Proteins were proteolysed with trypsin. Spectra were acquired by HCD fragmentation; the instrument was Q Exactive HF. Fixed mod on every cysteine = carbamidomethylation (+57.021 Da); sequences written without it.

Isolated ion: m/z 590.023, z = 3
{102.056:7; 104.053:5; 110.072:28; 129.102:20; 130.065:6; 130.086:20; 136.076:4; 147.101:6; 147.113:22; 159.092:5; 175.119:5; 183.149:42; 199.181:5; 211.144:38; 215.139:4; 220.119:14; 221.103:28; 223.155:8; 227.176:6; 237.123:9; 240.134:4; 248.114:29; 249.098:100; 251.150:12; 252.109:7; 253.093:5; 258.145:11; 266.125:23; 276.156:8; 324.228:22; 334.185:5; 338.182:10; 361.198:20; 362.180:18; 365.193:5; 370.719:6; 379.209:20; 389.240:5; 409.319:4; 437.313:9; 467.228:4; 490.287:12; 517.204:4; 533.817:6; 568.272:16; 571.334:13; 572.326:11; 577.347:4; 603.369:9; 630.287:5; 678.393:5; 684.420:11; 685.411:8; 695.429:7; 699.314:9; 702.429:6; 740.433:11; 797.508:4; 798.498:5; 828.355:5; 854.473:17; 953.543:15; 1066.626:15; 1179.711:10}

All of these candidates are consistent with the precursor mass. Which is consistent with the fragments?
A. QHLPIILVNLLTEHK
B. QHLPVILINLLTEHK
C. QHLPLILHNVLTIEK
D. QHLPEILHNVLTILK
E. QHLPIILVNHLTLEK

E. Compare the matched b and y ions: 12 for A, 7 for B, 13 for C, 4 for D and 16 for E.

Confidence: very strong, 99%
Annotated peaks: immonium E (102.056), immonium H (110.072), y1-18 (129.102), y1-17 (130.086), y1 (147.113), internal LP-28 (183.149), internal II-28 (199.181), internal LP (211.144), internal LT (215.139), internal HL-28 (223.155), internal II (227.176), b2-18 (248.114), b2-17 (249.098), internal HL (251.150), internal NH (252.109), y2-18 (258.145), b2 (266.125), y2 (276.156), internal LPI (324.228), b3-18 (361.198), b3-17 (362.180), internal NHL (365.193), y6^2+ (370.719), b3 (379.209), y3 (389.240), internal LPII (437.313), y4 (490.287), y9^2+ (533.817), b5-18 (571.334), y5 (603.369), b6-18 (684.420), y12^2+ (695.429), b6 (702.429), y6 (740.433), b7-18 (797.508), y7 (854.473), y8 (953.543), y9 (1066.626), y10 (1179.711)